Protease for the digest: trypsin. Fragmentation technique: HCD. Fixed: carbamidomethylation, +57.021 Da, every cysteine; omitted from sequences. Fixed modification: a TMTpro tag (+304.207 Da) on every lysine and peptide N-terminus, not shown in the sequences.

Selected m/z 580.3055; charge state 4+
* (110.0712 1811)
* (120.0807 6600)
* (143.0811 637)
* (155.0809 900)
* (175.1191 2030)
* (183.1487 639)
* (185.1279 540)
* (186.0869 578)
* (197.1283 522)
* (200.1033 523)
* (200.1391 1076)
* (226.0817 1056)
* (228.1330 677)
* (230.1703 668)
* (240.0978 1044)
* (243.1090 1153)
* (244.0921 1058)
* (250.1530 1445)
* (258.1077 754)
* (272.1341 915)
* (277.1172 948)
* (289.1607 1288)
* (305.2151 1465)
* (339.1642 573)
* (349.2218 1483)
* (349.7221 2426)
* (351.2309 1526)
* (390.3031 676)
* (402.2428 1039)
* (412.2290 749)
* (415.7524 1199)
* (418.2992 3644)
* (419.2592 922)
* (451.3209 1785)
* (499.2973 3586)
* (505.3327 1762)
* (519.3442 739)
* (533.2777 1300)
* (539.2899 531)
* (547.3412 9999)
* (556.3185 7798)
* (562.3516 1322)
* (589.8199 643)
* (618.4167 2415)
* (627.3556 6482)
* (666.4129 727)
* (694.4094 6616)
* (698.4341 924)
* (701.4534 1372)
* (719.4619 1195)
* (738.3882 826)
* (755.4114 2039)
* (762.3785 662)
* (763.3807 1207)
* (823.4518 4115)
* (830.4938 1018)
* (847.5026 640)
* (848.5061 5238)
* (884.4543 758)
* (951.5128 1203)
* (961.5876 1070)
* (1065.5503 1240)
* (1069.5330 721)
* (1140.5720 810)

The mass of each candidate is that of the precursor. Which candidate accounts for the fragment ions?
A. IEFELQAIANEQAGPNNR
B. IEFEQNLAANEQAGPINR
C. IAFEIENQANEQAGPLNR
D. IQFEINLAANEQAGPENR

Answer: B (IEFEQNLAANEQAGPINR). The b and y ions that match come to 6 for A, 17 for B, 11 for C and 3 for D.

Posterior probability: 0.99
Matched peaks: 547.3412 b(2); 556.3185 y(5); 694.4094 b(3); 120.0807 imm F; 627.3556 y(6); 823.4518 b(4); 418.2992 b(1); 499.2973 y(4); 755.4114 y(7); 175.1191 y(1); 305.2151 intact tag; 250.1530 y(4)++; 289.1607 y(2); 1065.5503 b(6); 951.5128 b(5); 243.1090 int QN; 200.1391 int NL-CO; 244.0921 int NE; 226.0817 int NE-H2O; 240.0978 int EQ-H2O; 402.2428 y(3); 277.1172 int EF; 272.1341 y(2)-NH3; 155.0809 int GP; 738.3882 y(7)-NH3; 1140.5720 y(11); 884.4543 y(8); 258.1077 int EQ; 519.3442 a(2); 666.4129 a(3); 1069.5330 y(10); 228.1330 int NL; 390.3031 a(1); 143.0811 int AA; 186.0869 int AN; 185.1279 int LA; 539.2899 y(5)-NH3; 200.1033 int QA